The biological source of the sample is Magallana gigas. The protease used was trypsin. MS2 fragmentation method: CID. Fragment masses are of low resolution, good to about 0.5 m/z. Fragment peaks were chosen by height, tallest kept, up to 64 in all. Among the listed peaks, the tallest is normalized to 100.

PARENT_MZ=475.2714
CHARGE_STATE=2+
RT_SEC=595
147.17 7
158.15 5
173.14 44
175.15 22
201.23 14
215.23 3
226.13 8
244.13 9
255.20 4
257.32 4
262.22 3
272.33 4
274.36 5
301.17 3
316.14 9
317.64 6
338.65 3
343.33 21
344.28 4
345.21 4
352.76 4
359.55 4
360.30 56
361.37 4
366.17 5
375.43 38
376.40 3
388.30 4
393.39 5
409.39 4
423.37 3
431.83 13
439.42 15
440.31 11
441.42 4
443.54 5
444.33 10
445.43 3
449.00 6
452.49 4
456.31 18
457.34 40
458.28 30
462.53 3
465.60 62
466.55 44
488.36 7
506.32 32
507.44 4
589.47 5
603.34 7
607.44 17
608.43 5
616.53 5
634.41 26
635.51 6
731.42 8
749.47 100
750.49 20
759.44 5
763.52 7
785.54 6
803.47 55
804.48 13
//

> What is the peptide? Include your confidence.
1. SLDKYPVK, secure

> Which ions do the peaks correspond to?
147.17: y1, 343.33: y3, 506.32: y4, 634.41: y5, 749.47: y6, 375.43: y6 2+, 431.83: y7 2+, 201.23: b2, 316.14: b3, 444.33: b4, 607.44: b5, 803.47: b7, 488.36: y4-H2O, 731.42: y6-H2O, 785.54: b7-H2O, 173.14: a2, 445.43: b4 isotope, 507.44: y4 isotope, 608.43: b5 isotope, 635.51: y5 isotope, 750.49: y6 isotope, 804.48: b7 isotope

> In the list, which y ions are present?
y1, y3, y4, y5, y6 and y7.